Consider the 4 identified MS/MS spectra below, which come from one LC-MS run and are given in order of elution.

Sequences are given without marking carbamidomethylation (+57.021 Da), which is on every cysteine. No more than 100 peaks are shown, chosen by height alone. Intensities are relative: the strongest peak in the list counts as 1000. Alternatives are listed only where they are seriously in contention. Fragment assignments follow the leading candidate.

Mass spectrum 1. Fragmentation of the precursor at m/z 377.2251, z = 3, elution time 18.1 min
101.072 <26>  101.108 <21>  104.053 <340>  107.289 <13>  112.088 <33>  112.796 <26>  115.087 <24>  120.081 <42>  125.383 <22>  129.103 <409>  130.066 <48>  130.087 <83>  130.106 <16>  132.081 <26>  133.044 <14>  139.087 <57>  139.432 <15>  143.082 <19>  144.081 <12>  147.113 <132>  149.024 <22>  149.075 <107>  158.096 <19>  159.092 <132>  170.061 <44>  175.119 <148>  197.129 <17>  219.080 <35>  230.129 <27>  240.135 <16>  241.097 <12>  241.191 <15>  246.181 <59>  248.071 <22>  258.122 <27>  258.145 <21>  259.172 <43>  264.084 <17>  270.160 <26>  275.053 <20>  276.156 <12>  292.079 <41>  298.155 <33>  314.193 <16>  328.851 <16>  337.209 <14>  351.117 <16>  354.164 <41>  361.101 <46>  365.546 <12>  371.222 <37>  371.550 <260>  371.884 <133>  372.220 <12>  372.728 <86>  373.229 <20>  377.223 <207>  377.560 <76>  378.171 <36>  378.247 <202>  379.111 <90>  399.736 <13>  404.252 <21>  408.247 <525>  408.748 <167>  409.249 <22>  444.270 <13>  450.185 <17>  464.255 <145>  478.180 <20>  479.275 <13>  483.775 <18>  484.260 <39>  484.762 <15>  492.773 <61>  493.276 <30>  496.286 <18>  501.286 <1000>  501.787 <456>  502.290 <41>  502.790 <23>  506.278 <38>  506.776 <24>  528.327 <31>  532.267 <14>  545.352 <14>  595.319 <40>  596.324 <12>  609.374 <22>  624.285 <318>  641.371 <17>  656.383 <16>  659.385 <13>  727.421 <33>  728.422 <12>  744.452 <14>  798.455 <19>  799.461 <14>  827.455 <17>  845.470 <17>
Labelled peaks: 175.119 is y1 +R; 545.352 is y4 +TIR; 337.209 is y5++ +Q; 744.452 is y6 +A; 372.728 is y6++; 408.247 is y7++ +A; 501.286 is y8++ +W; 158.096 is b2++ +KW; 314.193 is y2-NH3; 528.327 is y4-NH3; 656.383 is y5-NH3; 727.421 is y6-NH3; 798.455 is y7-NH3; 399.736 is y7-NH3++; 492.773 is y8-NH3++; 298.155 is b2-NH3; 101.108 is a1; 371.222 is prec-H2O+++; 371.550 is prec-NH3+++; 377.223 is prec+++; 115.087 is internal AA-CO; 143.082 is internal AA; 230.129 is internal WA-CO; 258.122 is internal WA; 101.072 is immonium Q; 112.088 is immonium R-NH3; 159.092 is immonium W; 371.884 is prec-NH3+++ isotope; 372.220 is prec-NH3+++ 2nd isotope; 373.229 is y6++ isotope; 377.560 is prec+++ isotope; 408.748 is y7++ isotope; 409.249 is y7++ 2nd isotope; 493.276 is y8-NH3++ isotope; 501.787 is y8++ isotope; 502.290 is y8++ 2nd isotope; 502.790 is y8++ 3rd isotope; 728.422 is y6-NH3 isotope; 799.461 is y7-NH3 isotope
Likeliest peptide: KWAAQTIRR
Reliability: secure

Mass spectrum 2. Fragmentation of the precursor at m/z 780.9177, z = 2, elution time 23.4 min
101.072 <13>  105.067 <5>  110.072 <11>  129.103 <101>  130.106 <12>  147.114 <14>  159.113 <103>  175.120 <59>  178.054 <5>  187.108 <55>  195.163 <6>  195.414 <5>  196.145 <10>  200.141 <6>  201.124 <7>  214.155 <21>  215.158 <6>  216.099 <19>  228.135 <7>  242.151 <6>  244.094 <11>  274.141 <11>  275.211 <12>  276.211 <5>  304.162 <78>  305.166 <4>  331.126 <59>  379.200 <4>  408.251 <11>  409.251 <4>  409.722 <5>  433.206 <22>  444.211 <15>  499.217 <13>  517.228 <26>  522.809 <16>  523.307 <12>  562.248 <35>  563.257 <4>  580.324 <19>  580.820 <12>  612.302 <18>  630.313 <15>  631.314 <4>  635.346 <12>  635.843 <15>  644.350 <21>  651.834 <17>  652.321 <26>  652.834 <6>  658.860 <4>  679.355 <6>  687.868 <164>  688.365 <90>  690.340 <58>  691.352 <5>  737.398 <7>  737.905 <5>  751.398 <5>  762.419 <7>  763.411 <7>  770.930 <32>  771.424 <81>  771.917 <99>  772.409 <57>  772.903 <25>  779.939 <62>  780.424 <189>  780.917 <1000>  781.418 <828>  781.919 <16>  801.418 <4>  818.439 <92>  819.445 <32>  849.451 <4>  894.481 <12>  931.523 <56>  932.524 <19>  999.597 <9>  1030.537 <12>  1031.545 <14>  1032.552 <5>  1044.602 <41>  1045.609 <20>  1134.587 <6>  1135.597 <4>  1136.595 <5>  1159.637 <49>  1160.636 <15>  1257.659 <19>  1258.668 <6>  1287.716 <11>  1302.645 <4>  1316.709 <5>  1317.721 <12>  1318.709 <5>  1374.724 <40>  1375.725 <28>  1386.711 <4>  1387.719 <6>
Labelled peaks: 175.120 is y1 +R; 304.162 is y2 +E; 433.206 is y3 +E; 562.248 is y4 +E; 690.340 is y5 +K; 818.439 is y6 +K; 409.722 is y6++; 931.523 is y7 +I; 1044.602 is y8 +L; 522.809 is y8++; 1159.637 is y9 +D; 580.324 is y9++; 644.350 is y10++ +Q; 1374.724 is y11 +S; 687.868 is y11++; 737.398 is y12++ +V; 187.108 is b2 +SV; 274.141 is b3 +S; 517.228 is b5 +QD; 630.313 is b6 +L; 999.597 is b9 +IKK; 1257.659 is b11 +EE; 1386.711 is b12 +E; 801.418 is y6-NH3; 635.346 is y10-H2O++; 635.843 is y10-NH3++; 679.355 is y11-NH3++; 499.217 is b5-H2O; 612.302 is b6-H2O; 159.113 is a2; 771.917 is prec-H2O++; 772.409 is prec-NH3++; 780.917 is prec++; 216.099 is internal SQ; 244.094 is internal QD; 331.126 is internal SQD; 444.211 is internal SQDL; 101.072 is immonium Q; 305.166 is y2 isotope; 523.307 is y8++ isotope; 563.257 is y4 isotope; 580.820 is y9++ isotope; 631.314 is b6 isotope; 688.365 is y11++ isotope; 737.905 is y12++ isotope; 781.418 is prec++ isotope; 781.919 is prec++ 2nd isotope; 819.445 is y6 isotope; 932.524 is y7 isotope; 1045.609 is y8 isotope; 1160.636 is y9 isotope; 1258.668 is b11 isotope; 1375.725 is y11 isotope; 1387.719 is b12 isotope
Likeliest peptide: SVSQDLIKKEEER
Reliability: secure

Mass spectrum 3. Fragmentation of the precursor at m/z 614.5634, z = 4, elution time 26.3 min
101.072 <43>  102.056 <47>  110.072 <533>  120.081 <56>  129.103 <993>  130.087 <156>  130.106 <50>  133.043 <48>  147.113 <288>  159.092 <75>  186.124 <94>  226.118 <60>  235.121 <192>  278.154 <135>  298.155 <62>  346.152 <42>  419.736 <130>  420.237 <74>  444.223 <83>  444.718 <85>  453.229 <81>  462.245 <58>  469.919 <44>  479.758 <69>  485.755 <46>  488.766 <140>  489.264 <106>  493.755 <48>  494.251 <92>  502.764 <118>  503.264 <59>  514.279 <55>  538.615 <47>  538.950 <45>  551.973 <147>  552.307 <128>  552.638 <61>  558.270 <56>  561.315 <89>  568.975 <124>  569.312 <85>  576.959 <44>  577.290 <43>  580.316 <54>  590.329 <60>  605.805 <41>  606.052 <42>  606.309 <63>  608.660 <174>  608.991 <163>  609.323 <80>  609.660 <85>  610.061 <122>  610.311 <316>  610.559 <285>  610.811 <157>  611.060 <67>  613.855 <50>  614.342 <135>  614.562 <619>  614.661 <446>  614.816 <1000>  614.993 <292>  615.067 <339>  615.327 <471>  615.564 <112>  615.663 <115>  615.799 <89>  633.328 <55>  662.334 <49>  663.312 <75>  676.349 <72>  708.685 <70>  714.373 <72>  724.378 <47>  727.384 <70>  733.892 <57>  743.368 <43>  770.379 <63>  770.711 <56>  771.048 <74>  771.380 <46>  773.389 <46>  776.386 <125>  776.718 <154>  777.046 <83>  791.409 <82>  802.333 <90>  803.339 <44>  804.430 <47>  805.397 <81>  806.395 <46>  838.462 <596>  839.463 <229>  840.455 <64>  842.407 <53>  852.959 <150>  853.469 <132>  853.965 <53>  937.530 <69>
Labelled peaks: 147.113 is y1 +K; 580.316 is y5; 727.384 is y6 +F; 842.407 is y7 +D; 485.755 is y8++ +K; 551.973 is y14+++; 633.328 is y16+++ +ED; 776.386 is y19+++ +WQD; 558.270 is b4; 802.333 is b6 +ED; 743.368 is b12++; 538.615 is b13+++ +K; 576.959 is b14+++ +D; 770.379 is b19+++; 129.103 is y1-H2O; 130.087 is y1-NH3; 662.334 is y11-NH3++; 298.155 is b2-NH3; 610.061 is prec-H2O++++; 610.311 is prec-NH3++++; 614.562 is prec++++; 101.072 is immonium Q; 102.056 is immonium E; 120.081 is immonium F; 159.092 is immonium W; 130.106 is y1-H2O isotope; 538.950 is b13+++ isotope; 552.307 is y14+++ isotope; 552.638 is y14+++ 2nd isotope; 577.290 is b14+++ isotope; 610.559 is prec-NH3++++ isotope; 610.811 is prec-NH3++++ 2nd isotope; 611.060 is prec-NH3++++ 3rd isotope; 614.816 is prec++++ isotope; 615.067 is prec++++ 2nd isotope; 770.711 is b19+++ isotope; 771.048 is b19+++ 2nd isotope; 771.380 is b19+++ 3rd isotope; 776.718 is y19+++ isotope; 777.046 is y19+++ 2nd isotope; 803.339 is b6 isotope
Likeliest peptide: KWQDEDGKKQLEKDFSSMKK
Reliability: probable
Another precursor seems to contribute: HPELADKNVPNLHVMK [z=3] - 235.121 is b2; 278.154 is y2; 514.279 is y4; 663.312 is b6; 791.409 is b7; 838.462 is y7; 937.530 is y8

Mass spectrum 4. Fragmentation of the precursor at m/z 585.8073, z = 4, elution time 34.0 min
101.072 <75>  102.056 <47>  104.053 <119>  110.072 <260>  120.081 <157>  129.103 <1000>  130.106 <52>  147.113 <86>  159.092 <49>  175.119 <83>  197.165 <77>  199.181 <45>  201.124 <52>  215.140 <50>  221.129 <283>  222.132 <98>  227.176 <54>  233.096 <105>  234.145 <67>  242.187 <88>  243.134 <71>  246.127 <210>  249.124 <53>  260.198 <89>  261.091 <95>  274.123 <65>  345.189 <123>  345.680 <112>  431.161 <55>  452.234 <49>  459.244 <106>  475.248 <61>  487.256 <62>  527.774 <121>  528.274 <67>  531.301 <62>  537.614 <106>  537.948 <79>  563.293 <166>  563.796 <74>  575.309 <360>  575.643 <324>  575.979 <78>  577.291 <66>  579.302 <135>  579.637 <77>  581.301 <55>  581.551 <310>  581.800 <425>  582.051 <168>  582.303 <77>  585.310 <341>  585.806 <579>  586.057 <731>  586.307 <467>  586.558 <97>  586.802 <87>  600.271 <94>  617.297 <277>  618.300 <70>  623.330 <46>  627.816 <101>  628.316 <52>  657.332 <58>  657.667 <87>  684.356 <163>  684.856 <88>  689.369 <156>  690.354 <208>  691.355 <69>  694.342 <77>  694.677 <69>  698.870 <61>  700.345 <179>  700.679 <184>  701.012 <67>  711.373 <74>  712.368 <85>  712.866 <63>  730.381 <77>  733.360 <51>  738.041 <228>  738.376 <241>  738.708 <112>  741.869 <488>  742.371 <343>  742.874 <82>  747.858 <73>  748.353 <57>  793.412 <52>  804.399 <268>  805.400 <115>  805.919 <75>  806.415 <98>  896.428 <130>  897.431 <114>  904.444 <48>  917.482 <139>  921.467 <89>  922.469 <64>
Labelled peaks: 175.119 is y1 +R; 531.301 is y4 +NKN; 689.369 is y6 +SA; 345.189 is y6++; 804.399 is y7 +D; 917.482 is y8 +I; 459.244 is y8++; 527.774 is y9++ +H; 563.293 is y10++ +A; 627.816 is y11++ +E; 684.356 is y12++ +L; 741.869 is y13++ +D; 805.919 is y14++ +K; 537.614 is y14+++; 575.309 is y15+++ +L; 657.332 is y17+++ +MD; 700.345 is y18+++ +E; 738.041 is y19+++ +L; 242.187 is b2 +KL; 617.297 is b5 +EMD; 730.381 is b6 +L; 487.256 is b8++ +KD; 712.368 is b12++; 475.248 is b12+++; 733.360 is y13-NH3++; 600.271 is b5-NH3; 581.301 is prec-H2O++++; 581.551 is prec-NH3++++; 585.806 is prec++++; 215.140 is internal LE-CO; 233.096 is internal EM-CO; 243.134 is internal LE; 261.091 is internal EM; 102.056 is immonium E; 104.053 is immonium M; 110.072 is immonium H; 528.274 is y9++ isotope; 537.948 is y14+++ isotope; 563.796 is y10++ isotope; 575.643 is y15+++ isotope; 575.979 is y15+++ 2nd isotope; 581.800 is prec-NH3++++ isotope; 582.051 is prec-NH3++++ 2nd isotope; 582.303 is prec-NH3++++ 3rd isotope; 586.057 is prec++++ isotope; 586.307 is prec++++ 2nd isotope; 586.558 is prec++++ 3rd isotope; 618.300 is b5 isotope; 628.316 is y11++ isotope; 657.667 is y17+++ isotope; 684.856 is y12++ isotope; 700.679 is y18+++ isotope; 701.012 is y18+++ 2nd isotope; 712.866 is b12++ isotope; 738.376 is y19+++ isotope; 738.708 is y19+++ 2nd isotope; 742.371 is y13++ isotope; 742.874 is y13++ 2nd isotope; 805.400 is y7 isotope; 806.415 is y14++ isotope
Likeliest peptide: KLEMDLKDLEAHIDSANKNR
Reliability: secure

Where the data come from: The sample was taken from Homo sapiens. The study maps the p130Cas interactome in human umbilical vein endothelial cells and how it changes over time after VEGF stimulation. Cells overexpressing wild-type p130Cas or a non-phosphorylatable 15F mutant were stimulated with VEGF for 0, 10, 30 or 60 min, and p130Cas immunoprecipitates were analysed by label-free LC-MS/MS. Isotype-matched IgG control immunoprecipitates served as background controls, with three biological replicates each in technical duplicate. Sample details: strain: HUVEC; material: endothelial cell lysate immunoprecipitate; treatment: VEGF; time: 60 min; method: nanoLC-MS/MS Q Exactive, label-free DDA. The sample was digested using trypsin. Tandem mass spectra were obtained by HCD.